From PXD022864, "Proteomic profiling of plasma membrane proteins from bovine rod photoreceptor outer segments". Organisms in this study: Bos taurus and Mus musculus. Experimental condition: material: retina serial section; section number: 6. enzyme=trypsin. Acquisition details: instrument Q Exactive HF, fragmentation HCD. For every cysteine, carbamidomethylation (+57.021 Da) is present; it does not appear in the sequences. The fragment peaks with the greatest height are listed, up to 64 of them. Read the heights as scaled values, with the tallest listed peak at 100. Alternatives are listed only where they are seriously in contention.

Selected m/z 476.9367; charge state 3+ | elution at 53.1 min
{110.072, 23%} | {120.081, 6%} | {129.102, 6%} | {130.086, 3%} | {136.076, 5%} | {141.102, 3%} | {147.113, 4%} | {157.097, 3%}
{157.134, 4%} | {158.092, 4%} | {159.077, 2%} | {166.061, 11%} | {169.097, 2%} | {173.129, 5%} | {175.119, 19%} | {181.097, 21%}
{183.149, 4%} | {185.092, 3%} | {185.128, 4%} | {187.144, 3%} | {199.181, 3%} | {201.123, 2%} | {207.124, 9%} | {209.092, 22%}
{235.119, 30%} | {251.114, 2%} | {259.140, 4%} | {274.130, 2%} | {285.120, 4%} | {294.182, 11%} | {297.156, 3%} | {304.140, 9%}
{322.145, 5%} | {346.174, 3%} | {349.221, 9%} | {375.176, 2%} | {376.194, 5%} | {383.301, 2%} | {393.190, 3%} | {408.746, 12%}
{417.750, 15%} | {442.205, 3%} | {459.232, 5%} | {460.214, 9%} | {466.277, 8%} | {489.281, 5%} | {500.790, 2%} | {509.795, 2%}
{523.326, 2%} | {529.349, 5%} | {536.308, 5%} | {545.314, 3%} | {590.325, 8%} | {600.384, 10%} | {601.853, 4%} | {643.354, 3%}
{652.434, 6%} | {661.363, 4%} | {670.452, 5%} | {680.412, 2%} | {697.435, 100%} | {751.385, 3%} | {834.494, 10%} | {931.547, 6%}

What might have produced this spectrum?
  EPLASPHPAQLLR, 99%

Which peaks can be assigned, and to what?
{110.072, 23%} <imm H> | {120.081, 6%} <?> | {129.102, 6%} <?> | {130.086, 3%} <?> | {136.076, 5%} <?> | {141.102, 3%} <int(PA-CO)> | {147.113, 4%} <?> | {157.097, 3%} <int(SP-CO)>
{157.134, 4%} <int(LA-CO)> | {158.092, 4%} <y1-NH3+> | {159.077, 2%} <int(AS)> | {166.061, 11%} <?> | {169.097, 2%} <int(PA)> | {173.129, 5%} <?> | {175.119, 19%} <y1+> | {181.097, 21%} <?>
{183.149, 4%} <?> | {185.092, 3%} <int(SP)> | {185.128, 4%} <int(LA)> | {187.144, 3%} <?> | {199.181, 3%} <?> | {201.123, 2%} <?> | {207.124, 9%} <int(PH-CO)> | {209.092, 22%} <b2-H2O+>
{235.119, 30%} <int(PH)> | {251.114, 2%} <?> | {259.140, 4%} <?> | {274.130, 2%} <?> | {285.120, 4%} <?> | {294.182, 11%} <?> | {297.156, 3%} <int(PAQ)> | {304.140, 9%} <?>
{322.145, 5%} <?> | {346.174, 3%} <?> | {349.221, 9%} <y6++> | {375.176, 2%} <?> | {376.194, 5%} <?> | {383.301, 2%} <?> | {393.190, 3%} <int(ASPH)> | {408.746, 12%} <?>
{417.750, 15%} <y7++> | {442.205, 3%} <?> | {459.232, 5%} <?> | {460.214, 9%} <?> | {466.277, 8%} <y8++> | {489.281, 5%} <?> | {500.790, 2%} <y9-H2O++> | {509.795, 2%} <y9++>
{523.326, 2%} <int(PAQLL)> | {529.349, 5%} <y4+> | {536.308, 5%} <y10-H2O++> | {545.314, 3%} <y10++> | {590.325, 8%} <?> | {600.384, 10%} <y5+> | {601.853, 4%} <y11++> | {643.354, 3%} <?>
{652.434, 6%} <?> | {661.363, 4%} <?> | {670.452, 5%} <?> | {680.412, 2%} <y6-NH3+> | {697.435, 100%} <y6+> | {751.385, 3%} <?> | {834.494, 10%} <y7+> | {931.547, 6%} <y8+>

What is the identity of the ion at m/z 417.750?
Peak at m/z 417.750, assigned y7++: the last 7 residues (HPAQLLR), charge 2+.

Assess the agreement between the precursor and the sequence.
Calc. m/z 476.9368, error -0.2 ppm.

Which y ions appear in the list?
y1, y4, y5, y6, y7, y8, y9, y10 and y11.